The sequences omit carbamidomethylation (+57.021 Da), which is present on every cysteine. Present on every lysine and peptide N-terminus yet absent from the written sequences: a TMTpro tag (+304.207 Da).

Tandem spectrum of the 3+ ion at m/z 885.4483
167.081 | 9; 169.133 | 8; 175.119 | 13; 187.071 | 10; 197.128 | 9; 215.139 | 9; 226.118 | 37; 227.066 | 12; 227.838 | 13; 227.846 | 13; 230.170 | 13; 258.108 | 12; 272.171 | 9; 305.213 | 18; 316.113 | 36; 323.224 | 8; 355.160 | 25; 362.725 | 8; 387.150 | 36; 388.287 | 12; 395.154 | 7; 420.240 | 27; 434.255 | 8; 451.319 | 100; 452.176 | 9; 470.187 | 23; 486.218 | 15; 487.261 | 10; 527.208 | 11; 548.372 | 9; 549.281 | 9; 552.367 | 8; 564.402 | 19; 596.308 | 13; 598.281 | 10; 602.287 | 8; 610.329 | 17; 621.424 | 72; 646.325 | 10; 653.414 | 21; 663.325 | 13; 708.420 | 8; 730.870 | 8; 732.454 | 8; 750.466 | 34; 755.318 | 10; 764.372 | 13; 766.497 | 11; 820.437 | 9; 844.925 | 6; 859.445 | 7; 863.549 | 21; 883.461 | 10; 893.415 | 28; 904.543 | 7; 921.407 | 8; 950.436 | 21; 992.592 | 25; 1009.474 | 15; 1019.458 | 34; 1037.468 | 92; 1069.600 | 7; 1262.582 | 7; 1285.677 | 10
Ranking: {"N[+0.9840]ENTEGSPQEDGVELEGLK": 0.99}
Modifications: deamidation on N1
Calculated monoisotopic mass: 2653.3216 Da
Precursor error: +0.6 ppm
Intensity explained: 60%
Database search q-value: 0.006
Protein's organism: Homo sapiens
Precursor neutral mass: 2653.323 Da
Order not shown by the fragments: P8-Q9, E10-V13
Matched peaks:
187.071,int(EG)
226.118,int(PQ)
258.108,int(QE)
305.213,intact tag
355.160,int(PQE)
420.240,b1
451.319,y1
470.187,int(PQED)
527.208,int(PQEDG)
549.281,b2
564.402,y2
621.424,y3
663.325,b3
732.454,y4-18
750.466,y4
764.372,b4
863.549,y5
893.415,b5
950.436,b6
992.592,y6
1009.474,a7
1019.458,b7-18
1037.468,b7
1262.582,b9

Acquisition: Sample from Homo sapiens. Conditions of this sample: method: TMTpro 18-plex, Orbitrap HCD MS2. Cleavage enzyme: trypsin. Acquired with HCD fragmentation.